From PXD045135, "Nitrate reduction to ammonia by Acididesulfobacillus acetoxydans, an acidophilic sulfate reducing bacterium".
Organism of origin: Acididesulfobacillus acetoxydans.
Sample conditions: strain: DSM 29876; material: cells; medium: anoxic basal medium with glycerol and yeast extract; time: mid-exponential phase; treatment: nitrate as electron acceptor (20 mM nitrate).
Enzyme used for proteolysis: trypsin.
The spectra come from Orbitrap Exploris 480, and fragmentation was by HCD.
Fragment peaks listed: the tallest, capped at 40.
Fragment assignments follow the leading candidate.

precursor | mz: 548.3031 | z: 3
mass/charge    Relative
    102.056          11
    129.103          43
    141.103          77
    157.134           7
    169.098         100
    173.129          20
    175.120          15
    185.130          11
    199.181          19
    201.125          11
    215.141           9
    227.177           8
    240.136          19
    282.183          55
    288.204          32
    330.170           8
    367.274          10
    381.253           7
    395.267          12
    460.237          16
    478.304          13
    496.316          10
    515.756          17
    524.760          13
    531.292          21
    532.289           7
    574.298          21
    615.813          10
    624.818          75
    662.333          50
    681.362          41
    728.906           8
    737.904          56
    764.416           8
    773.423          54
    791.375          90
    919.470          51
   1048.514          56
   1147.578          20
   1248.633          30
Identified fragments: imm. E = 102.056, a_2 = 141.103, int(AL-CO) = 157.134, b_2 = 169.098, int(TV-CO) = 173.129, y_1 = 175.120, int(AL) = 185.130, int(LI-CO) = 199.181, int(TV) = 201.125, int(IT) = 215.141, int(LI) = 227.177, b_3 = 282.183, y_2 = 288.204, int(TVE) = 330.170, a_4 = 367.274, b_4 = 395.267, y_7++ = 460.237, b_5-H2O = 478.304, b_5 = 496.316, y_8-H2O++ = 515.756, y_8++ = 524.760, y_4 = 531.292, y_9++ = 574.298, y_10-H2O++ = 615.813, y_10++ = 624.818, y_5 = 662.333, y_11++ = 681.362, y_12-H2O++ = 728.906, y_12++ = 737.904, y_13-H2O++ = 764.416, y_13++ = 773.423, y_6 = 791.375, y_7 = 919.470, y_8 = 1048.514, y_9 = 1147.578, y_10 = 1248.633
Peptide matches:
  PALITVEKEMNELR 0.99
Modifications: none
Calculated mass: 1641.8760 Da
Precursor mass error: +7.0 ppm
Cleavages seen: 12 of 13
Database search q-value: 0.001
From protein: Electron transfer flavoprotein small subunit (DEACI_2541, A0A8S0WZA0)
Species: Acididesulfobacillus acetoxydans
Order taken from the database: N11-E12